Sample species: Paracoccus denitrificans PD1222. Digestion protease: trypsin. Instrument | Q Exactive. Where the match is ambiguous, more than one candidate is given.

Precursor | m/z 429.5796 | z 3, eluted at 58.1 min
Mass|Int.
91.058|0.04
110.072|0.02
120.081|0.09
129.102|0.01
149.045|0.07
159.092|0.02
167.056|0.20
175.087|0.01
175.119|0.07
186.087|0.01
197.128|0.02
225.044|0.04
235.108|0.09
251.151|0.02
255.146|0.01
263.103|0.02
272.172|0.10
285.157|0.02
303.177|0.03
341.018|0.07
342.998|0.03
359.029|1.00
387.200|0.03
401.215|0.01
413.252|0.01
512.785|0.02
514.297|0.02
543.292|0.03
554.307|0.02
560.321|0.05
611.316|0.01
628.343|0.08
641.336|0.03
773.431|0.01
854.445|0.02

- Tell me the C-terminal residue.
  Arginine, R.

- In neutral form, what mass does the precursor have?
  Mass (neutral) 1285.717 Da, computed as (m/z − 1.00728) × 3.

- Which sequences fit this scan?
    KGLNFVNIEPR | near certain, 99%

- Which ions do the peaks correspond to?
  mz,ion
175.119,y1
272.172,y2
401.215,y3
514.297,y4
628.343,y5
413.252,b4
560.321,b5
773.431,b7
255.146,y2-17
611.316,y5-17
543.292,b5-17
285.157,GLN internal
120.081,F immonium

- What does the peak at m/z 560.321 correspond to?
  The identity of the m/z 560.321 peak is b5: the first 5 residues (KGLNF), charge 1+.

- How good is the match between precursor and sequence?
  Error +2.1 ppm vs. calculated m/z 429.5787.

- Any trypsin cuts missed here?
  Total missed: 1 (after K1).